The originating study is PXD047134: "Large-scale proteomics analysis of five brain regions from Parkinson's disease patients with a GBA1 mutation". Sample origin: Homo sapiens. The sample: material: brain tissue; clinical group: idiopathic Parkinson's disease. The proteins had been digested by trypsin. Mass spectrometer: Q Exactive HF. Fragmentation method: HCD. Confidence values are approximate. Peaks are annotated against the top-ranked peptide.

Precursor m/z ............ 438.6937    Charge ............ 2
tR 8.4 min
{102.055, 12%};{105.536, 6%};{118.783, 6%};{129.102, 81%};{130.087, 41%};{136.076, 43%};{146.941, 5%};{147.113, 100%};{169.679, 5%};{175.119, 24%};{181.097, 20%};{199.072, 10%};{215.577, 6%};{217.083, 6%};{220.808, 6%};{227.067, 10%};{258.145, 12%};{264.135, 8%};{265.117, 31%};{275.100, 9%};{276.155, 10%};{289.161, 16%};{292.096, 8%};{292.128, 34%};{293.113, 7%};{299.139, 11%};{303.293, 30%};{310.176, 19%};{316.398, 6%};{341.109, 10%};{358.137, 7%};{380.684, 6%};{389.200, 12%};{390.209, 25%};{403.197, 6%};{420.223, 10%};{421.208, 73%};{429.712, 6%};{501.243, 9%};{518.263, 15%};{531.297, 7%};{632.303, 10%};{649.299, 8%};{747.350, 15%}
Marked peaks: 175.12 (y1); 289.16 (y2); 390.21 (y3); 518.26 (y4); 632.30 (y5); 747.35 (y6); 501.24 (y4-NH3); 227.07 (b2-H2O); 341.11 (b3-H2O); 102.06 (a1); 217.08 (a2)
Sequence: EDNQTNR (99%)
Precursor mass error: -0.5 ppm; Share of listed intensity explained: 19%; Backbone bonds with an ion: 6 of 6; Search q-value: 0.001; Precursor neutral mass: 875.373 Da; Order not shown by the fragments: none